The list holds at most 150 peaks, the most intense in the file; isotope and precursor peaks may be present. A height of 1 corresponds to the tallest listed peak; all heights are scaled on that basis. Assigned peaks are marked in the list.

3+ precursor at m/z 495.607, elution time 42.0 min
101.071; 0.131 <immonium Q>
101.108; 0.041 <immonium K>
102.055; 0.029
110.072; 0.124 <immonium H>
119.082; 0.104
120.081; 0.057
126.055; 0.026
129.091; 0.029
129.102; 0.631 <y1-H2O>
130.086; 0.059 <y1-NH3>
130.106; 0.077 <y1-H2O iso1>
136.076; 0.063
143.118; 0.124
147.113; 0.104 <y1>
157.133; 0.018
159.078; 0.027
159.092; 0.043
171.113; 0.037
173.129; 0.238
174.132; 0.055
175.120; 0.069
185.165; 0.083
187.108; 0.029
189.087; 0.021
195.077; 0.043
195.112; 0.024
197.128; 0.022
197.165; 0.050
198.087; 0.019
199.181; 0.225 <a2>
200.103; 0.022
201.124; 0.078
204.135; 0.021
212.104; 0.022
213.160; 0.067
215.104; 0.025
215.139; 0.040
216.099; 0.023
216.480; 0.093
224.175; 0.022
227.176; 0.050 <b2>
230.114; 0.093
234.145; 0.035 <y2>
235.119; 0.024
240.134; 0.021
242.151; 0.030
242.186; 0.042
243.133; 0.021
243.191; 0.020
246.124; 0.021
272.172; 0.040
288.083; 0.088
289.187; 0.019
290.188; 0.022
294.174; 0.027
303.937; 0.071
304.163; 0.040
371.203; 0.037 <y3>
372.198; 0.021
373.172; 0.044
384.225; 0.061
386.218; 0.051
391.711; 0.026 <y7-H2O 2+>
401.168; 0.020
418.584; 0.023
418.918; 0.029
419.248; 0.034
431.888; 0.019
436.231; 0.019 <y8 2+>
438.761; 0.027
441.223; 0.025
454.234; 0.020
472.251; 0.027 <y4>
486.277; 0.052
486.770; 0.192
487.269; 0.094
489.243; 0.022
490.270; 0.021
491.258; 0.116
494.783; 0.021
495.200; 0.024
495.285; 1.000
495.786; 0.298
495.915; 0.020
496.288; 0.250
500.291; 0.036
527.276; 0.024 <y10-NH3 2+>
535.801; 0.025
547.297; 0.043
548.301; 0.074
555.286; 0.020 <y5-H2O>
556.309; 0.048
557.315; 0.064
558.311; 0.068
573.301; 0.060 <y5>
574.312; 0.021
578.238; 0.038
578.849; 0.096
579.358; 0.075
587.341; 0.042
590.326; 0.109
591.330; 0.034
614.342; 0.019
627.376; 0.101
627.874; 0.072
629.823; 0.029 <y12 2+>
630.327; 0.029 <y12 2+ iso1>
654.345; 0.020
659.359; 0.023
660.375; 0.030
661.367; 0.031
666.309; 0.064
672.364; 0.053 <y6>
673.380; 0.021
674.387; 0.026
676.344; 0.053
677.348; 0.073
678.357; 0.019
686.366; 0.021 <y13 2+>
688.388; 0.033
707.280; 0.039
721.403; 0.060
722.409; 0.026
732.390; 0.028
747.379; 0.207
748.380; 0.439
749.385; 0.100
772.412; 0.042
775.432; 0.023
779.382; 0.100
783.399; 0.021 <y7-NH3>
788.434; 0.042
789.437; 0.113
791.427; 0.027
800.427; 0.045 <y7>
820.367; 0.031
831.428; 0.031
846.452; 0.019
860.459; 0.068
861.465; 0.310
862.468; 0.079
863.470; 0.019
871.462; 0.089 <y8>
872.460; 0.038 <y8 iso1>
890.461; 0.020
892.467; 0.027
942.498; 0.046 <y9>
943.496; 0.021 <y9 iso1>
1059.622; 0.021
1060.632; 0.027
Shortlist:
1. LITSQAAQVTTHSK (near certain)
Modifications: none | Molecular formula: C63H109N19O22 | Calculated mass: 1483.7995 Da | Matched intensity: 21% | Residues the ladder does not order: T3-Q5

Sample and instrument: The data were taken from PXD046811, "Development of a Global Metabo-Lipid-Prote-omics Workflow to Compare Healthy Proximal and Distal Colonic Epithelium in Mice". Source organism: Mus musculus. Sample conditions: genotype: wild type; health: healthy. Enzymatic digestion was performed using trypsin. Which instrument and fragmentation? Q Exactive HF-X and HCD.